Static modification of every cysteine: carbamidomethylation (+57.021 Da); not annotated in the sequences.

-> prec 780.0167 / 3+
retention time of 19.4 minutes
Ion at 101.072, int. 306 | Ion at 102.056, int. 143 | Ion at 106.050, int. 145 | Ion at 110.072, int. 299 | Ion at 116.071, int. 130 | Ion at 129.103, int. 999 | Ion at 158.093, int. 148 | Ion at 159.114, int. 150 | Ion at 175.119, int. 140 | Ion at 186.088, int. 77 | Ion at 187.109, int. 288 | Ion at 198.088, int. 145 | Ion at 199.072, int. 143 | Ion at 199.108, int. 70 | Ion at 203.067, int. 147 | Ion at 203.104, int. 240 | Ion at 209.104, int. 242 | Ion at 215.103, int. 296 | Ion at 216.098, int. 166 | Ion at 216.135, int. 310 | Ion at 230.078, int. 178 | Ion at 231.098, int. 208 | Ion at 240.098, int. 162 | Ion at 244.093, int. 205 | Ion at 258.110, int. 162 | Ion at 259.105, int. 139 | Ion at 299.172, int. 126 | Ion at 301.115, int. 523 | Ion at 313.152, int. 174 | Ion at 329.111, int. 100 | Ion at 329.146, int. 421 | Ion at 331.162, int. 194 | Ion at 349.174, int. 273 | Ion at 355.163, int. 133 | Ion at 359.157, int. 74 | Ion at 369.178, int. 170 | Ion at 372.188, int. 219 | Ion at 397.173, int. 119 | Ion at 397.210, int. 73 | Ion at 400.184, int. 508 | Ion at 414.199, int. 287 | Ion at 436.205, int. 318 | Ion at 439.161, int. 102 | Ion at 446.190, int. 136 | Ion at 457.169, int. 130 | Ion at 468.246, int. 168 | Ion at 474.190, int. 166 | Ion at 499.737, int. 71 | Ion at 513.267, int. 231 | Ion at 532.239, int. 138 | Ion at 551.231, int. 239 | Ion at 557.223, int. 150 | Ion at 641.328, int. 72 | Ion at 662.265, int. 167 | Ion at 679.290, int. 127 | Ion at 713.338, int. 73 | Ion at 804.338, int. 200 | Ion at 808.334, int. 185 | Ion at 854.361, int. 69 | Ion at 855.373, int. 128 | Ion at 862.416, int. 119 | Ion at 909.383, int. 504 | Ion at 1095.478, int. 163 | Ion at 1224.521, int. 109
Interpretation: VDNALQSGNSQESVTEQDSKDS
P(correct): 0.99
Error: +3.4 ppm | Share of listed intensity explained: 50% | Neutral mass: 2337.028 Da | Order not shown by the fragments: V1-D2, S7-Q11, S13-V14, K20-D21
Labelled peaks: Imm-Q at 101.072, Imm-E at 102.056, y1 at 106.050, a2 at 187.109, y2-H2O at 203.067, b2 at 215.103, int. SGN at 259.105, int. NAL at 299.172, int. DNA at 301.115, b3 at 329.146, y3-H2O at 331.162, y3 at 349.174, int. TEQ at 359.157, a4 at 372.188, b4 at 400.184, int. DNAL at 414.199, y4 at 436.205, y8-H2O^2+ at 446.190, b5 at 513.267, y5 at 551.231, b6 at 641.328, y6-NH3 at 662.265, y6 at 679.290, y7 at 808.334, y8 at 909.383, y10 at 1095.478, y11 at 1224.521

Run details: The origin of the sample is Homo sapiens. Experimental condition: strain: EBV-transformed B-lymphoblastoid cell line; material: cells; medium: RPMI with 10% fetal calf serum; extract: HLA-DQ bound peptides, anti-DQ affinity purification and acid elution; method: nano-LC C18, Q Exactive data-dependent acquisition, positive mode. The fragmentation method was HCD.